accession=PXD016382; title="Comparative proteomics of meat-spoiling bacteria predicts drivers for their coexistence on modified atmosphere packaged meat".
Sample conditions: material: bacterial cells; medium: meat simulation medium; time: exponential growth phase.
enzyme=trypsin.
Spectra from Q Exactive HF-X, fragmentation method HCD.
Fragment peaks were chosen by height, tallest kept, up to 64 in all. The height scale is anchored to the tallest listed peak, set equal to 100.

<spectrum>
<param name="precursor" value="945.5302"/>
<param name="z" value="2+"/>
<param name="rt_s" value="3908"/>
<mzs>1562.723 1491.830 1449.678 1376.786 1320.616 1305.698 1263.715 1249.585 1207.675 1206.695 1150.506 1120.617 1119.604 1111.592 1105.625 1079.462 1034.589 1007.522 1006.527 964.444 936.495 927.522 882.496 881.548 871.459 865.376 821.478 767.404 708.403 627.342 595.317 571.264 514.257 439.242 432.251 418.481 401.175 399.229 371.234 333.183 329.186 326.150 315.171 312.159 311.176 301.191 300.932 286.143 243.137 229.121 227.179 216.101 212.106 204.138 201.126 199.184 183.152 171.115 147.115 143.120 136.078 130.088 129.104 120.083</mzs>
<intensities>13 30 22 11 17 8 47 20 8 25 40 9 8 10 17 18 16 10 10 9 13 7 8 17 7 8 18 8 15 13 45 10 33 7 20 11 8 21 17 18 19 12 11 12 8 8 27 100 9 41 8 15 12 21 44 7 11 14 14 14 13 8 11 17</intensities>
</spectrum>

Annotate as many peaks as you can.
y1 147.115
y2 204.138
y3 333.183
y4 432.251
y5 595.317
y6 708.403
y7 821.478
y9 1034.589
y10 1105.625
y11 1206.695
y12 1263.715
y13 1376.786
y14 1491.830
b2 229.121
b3 286.143
b4 399.229
b5 514.257
b6 627.342
y1-H2O 129.104
y1-NH3 130.088
y3-H2O 315.171
b8-H2O 767.404
a2 201.126
a4 371.234
IG-CO internal 143.120
IG internal 171.115
LI-CO internal 199.184
LI internal 227.179
imm Y 136.078

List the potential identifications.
{"DIGIDLGTANVLIYVEGK": "confident, 99%"}
Likely co-fragmented peptide: NTLIEAVADVDDDLMEK [z=2] - b2 216.101, b3 329.186, y7 865.376, y8 964.444, y10 1150.506, y11 1249.585, y12 1320.616